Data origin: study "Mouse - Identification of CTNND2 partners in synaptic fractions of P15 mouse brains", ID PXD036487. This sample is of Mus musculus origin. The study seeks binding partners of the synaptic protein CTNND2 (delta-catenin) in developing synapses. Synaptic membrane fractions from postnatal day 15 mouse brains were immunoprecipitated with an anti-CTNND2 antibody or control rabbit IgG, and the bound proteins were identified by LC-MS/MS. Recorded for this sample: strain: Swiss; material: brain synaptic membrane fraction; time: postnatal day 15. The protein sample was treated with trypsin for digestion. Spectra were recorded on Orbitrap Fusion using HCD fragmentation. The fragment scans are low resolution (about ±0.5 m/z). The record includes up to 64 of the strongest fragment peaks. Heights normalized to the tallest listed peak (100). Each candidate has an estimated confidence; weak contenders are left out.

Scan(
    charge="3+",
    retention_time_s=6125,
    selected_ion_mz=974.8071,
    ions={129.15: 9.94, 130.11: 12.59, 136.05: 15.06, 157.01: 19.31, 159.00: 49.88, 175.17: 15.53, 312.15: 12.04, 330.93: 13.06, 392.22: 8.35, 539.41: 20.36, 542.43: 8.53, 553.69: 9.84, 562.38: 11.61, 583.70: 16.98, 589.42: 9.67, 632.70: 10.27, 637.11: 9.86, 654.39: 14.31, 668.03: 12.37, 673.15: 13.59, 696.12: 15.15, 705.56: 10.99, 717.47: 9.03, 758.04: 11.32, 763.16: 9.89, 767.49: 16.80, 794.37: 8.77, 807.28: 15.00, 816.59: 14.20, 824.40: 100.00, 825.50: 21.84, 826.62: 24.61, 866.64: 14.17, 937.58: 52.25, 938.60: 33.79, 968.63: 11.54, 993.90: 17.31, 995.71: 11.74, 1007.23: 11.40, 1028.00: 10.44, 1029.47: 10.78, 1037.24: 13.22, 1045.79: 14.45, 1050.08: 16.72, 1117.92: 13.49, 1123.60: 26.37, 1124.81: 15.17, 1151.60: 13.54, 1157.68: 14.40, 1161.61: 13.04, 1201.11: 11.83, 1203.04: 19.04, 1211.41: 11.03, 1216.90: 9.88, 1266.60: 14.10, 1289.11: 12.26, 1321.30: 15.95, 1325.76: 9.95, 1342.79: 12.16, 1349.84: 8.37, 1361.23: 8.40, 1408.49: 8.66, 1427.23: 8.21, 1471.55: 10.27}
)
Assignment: WADYRVGFGNLEDEFWLGLDNIHR (confidence 99%)
Monoisotopic mass: 2921.3885 Da; Explained intensity: 42%; Backbone bonds with an ion: 9 of 23; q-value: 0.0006; Organism: Mus musculus; Precursor neutral mass: 2921.399 Da; Stretches of unproven order: W1-E12, D13-F15, N21-I22
Fragment ions: y1 = 175.17; y2 = 312.15; y4 = 539.41; y5 = 654.39; y6 = 767.49; y7 = 824.40; y8 = 937.58; y9 = 1123.60; y9 2+ = 562.38; y12 2+ = 758.04; b17 2+ = 1050.08; b12-H2O 2+ = 696.12; imm Y = 136.05; imm W = 159.00; y7 iso1 = 825.50; y8 iso1 = 938.60